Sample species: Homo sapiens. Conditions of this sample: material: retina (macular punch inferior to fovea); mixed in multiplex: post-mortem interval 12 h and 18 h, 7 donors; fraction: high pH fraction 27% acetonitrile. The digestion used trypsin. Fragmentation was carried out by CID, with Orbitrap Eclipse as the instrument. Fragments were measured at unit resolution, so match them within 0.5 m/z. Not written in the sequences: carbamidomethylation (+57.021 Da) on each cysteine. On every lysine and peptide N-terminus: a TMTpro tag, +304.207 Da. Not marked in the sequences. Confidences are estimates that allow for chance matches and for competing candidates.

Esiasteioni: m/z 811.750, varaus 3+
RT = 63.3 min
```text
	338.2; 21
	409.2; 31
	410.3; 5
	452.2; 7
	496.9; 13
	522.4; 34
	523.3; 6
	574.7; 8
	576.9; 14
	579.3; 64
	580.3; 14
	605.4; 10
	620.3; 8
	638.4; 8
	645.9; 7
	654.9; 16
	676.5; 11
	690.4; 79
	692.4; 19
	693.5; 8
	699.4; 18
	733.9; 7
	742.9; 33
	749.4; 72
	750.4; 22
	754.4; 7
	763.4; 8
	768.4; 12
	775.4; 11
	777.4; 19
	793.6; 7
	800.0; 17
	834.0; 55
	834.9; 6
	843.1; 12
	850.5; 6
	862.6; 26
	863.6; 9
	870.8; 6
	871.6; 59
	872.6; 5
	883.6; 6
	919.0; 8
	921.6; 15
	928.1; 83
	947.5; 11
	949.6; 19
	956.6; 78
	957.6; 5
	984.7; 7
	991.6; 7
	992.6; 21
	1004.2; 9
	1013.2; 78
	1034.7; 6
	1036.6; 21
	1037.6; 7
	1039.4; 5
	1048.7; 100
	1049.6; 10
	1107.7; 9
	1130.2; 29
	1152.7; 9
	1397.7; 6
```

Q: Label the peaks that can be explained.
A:
338.2  y2 +YR
409.2  y3 +A
522.4  y4 +L
579.3  y5 +G
692.4  y6 +L
749.4  y7 +G
862.6  y8 +L
949.6  y9 +S
1036.6  y10 +S
1107.7  y11 +A
605.4  b3 +SNV
676.5  b4 +A
763.4  b5 +S
850.5  b6 +S
921.6  b7 +A
992.6  b8 +A
496.9  b8^2+
1152.7  b9 +C
576.9  b9^2+
620.3  b10^2+ +S
1397.7  b12 +SA
699.4  b12^2+
742.9  b13^2+ +S
843.1  b15^2+ +SL
871.6  b16^2+ +G
928.1  b17^2+ +L
956.6  b18^2+ +G
1013.2  b19^2+ +L
1048.7  b20^2+ +A
1130.2  b21^2+ +Y
654.9  b11-H2O^2+
690.4  b12-H2O^2+
733.9  b13-H2O^2+
777.4  b14-H2O^2+
834.0  b15-H2O^2+
919.0  b17-H2O^2+
947.5  b18-H2O^2+
1004.2  b19-H2O^2+
410.3  y3 isotope
523.3  y4 isotope
580.3  y5 isotope
693.5  y6 isotope
750.4  y7 isotope
863.6  y8 isotope
1037.6  y10 isotope

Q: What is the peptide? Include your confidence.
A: SNVASSAACSSASSLGLGLAYR (high, 99%)

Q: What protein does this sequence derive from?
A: Alpha-internexin (INA, Q16352), residues 46 to 67.

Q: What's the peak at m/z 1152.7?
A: The peak at m/z 1152.7 is the ion b9, which here means the first 9 residues (SNVASSAAC), charge 1+.

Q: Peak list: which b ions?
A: b3, b4, b5, b6, b7, b8, b9, b10, b12, b13, b15, b16, b17, b18, b19, b20 and b21.

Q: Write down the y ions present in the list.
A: y2, y3, y4, y5, y6, y7, y8, y9, y10 and y11.